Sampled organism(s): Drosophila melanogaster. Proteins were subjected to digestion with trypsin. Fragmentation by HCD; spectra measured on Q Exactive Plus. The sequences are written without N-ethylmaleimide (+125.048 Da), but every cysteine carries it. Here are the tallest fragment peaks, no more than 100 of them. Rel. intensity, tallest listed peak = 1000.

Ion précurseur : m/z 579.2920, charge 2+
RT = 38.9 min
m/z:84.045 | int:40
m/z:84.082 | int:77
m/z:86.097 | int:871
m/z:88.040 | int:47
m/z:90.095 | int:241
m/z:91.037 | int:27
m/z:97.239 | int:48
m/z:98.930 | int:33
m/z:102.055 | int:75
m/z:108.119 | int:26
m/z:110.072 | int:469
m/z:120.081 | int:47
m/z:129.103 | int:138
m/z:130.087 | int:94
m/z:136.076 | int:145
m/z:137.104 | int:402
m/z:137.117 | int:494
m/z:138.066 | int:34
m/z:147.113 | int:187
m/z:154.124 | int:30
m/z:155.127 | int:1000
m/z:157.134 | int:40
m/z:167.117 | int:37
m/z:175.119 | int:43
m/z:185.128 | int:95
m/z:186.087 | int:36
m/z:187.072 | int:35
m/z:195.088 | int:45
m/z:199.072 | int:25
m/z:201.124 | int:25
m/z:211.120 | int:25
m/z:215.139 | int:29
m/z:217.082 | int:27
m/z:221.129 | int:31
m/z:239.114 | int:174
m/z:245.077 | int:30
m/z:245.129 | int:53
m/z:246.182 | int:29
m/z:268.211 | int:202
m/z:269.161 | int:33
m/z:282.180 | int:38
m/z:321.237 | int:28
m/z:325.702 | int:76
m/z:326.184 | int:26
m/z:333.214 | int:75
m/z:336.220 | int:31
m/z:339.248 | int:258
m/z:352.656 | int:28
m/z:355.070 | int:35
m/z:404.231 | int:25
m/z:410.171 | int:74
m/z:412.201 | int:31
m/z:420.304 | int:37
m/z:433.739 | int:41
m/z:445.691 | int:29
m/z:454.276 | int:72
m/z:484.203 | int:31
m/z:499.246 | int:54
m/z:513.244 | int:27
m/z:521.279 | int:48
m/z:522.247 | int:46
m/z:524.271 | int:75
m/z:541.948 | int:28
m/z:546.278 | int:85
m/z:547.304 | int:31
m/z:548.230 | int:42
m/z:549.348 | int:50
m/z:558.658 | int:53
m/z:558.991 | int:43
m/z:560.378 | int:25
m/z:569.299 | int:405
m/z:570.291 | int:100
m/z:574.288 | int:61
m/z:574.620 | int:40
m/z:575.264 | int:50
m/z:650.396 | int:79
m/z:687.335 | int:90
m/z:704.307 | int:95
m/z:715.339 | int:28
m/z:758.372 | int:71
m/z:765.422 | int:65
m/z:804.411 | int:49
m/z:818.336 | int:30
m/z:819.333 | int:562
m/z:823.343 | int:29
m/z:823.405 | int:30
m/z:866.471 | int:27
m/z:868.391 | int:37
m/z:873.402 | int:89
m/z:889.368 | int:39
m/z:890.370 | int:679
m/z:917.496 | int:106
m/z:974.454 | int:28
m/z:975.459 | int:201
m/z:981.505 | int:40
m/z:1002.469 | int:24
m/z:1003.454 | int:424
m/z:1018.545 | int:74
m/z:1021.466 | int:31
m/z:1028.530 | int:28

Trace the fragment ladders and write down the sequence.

Precursor neutral mass is 1156.569 Da (m/z 579.2920, charge state 2+).

y series | from C-terminus | start H2O + H+ (19.018):
y1 155.127: +136.109 = K(+8.01)
y2 268.211: +113.084 = L/I
y3 339.248: +71.037 = A
y4 454.276: +115.028 = D
How far from the last y ion to MH+? 703.30 = a gap of unknown composition

The b ions, taken from the N-terminus, build up from a proton (1.007):
b 412.201: +411.194 = a gap of unknown composition
b 575.264: +163.063 = Y
b 704.307: +129.043 = E
b 819.333: +115.026 = D
b 890.370: +71.037 = A
b 1003.454: +113.084 = L/I
MH+ - H2O - last b ion: 136.11 = K(+8.01)

From these steps alone: <411.194>YEDALK[Label:13C(6)15N(2)]. L is written for L/I.

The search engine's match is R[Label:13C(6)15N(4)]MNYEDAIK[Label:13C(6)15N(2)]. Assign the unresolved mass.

The gap of 411.194 is R[Label:13C(6)15N(4)]MN, calculated 411.193.
The peptide's calculated mass is 1156.567 Da.

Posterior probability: 99%
Labelled peaks:
m/z 155.127: y1
m/z 268.211: y2
m/z 339.248: y3
m/z 454.276: y4
m/z 412.201: b3
m/z 575.264: b4
m/z 704.307: b5
m/z 352.656: b5^2
m/z 819.333: b6
m/z 410.171: b6^2
m/z 890.370: b7
m/z 445.691: b7^2
m/z 1003.454: b8
m/z 137.117: y1-H2O
m/z 321.237: y3-H2O
m/z 975.459: a8
m/z 570.291: precursor-H2O^2
m/z 157.134: internal AI-CO
m/z 185.128: internal AI
m/z 187.072: internal DA
m/z 217.082: internal ED-CO
m/z 245.077: internal ED
m/z 84.045: immonium E-H2O
m/z 86.097: immonium L/I
m/z 88.040: immonium D
m/z 102.055: immonium E
m/z 136.076: immonium Y